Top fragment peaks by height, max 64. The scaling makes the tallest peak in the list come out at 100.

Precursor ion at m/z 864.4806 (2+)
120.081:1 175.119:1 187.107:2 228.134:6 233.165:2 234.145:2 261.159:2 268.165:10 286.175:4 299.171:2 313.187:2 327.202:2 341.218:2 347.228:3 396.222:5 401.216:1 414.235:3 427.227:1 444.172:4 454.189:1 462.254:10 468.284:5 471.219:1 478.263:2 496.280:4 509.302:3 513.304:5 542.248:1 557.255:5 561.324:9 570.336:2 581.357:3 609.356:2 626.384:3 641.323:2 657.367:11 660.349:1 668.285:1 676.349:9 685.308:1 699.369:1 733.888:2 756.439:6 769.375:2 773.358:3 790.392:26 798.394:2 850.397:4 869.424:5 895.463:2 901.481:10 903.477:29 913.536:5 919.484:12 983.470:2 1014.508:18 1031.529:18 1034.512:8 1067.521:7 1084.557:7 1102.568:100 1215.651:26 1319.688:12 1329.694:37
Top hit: VSVLNIAQINDVDLSK
ID confidence: 0.99
Lower-ranked matches: -
PTMs: none; Elemental formula: C75H130N20O26; Monoisotopic mass: 1726.9465 Da; Precursor error: +0.1 ppm; Matched intensity: 72%; Precursor neutral mass: 1726.947 Da
Interpreted peaks:
234.145  y2
347.228  y3
462.254  y4
561.324  y5
676.349  y6
790.392  y7
903.477  y8
1031.529  y9
1102.568  y10
1215.651  y11
1329.694  y12
187.107  b2
286.175  b3
513.304  b5
626.384  b6
773.358  y7-NH3
1014.508  y9-NH3
1084.557  y10-H2O
268.165  b3-H2O
496.280  b5-NH3
609.356  b6-NH3
228.134  internal LN
299.171  internal NIA
313.187  internal IAQ
327.202  internal VLN
341.218  internal LNI
414.235  internal SVLN
427.227  internal NIAQ
444.172  internal NDVD
471.219  internal QIND

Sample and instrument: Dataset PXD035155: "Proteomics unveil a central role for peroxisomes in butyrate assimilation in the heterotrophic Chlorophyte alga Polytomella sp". The sample is from Polytomella sp. SAG 198.80. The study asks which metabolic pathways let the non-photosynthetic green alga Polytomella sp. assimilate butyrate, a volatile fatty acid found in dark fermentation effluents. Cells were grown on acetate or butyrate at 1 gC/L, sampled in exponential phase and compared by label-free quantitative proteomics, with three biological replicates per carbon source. Cleaved with trypsin. Acquisition was done on Q Exactive HF.